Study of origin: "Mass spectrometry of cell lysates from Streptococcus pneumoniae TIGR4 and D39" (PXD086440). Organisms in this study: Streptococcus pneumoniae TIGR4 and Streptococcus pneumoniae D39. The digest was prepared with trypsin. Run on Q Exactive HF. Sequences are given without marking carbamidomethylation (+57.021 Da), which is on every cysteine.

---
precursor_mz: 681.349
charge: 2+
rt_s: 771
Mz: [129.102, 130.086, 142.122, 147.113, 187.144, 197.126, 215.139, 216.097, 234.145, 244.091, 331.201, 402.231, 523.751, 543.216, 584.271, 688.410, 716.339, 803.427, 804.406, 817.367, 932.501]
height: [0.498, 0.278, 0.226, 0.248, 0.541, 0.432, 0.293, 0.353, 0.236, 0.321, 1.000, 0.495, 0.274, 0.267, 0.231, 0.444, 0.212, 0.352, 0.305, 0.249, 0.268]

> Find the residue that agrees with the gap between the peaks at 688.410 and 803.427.
The step is 115.017; aspartate (D) has residue mass 115.027 and matches it.

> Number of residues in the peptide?
Its length is 13 residues.

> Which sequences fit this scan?
ITTNEDGTKAPSK, probability 0.99

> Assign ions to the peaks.
y1+	147.113
y2+	234.145
y3+	331.201
y4+	402.231
y7+	688.410
y8+	803.427
y10++	523.751
b2+	215.139
y1-H2O+	129.102
y1-NH3+	130.086
b2-H2O+	197.126
a2+	187.144
internal TN	216.097
internal NE	244.091

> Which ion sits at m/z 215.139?
That's b2+ at m/z 215.139, in other words the first 2 residues (IT), charge 1+.

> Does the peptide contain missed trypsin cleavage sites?
1 missed, following K9.

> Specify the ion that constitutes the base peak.
It is y3+ at m/z 331.201: the last 3 residues (PSK), charge 1+.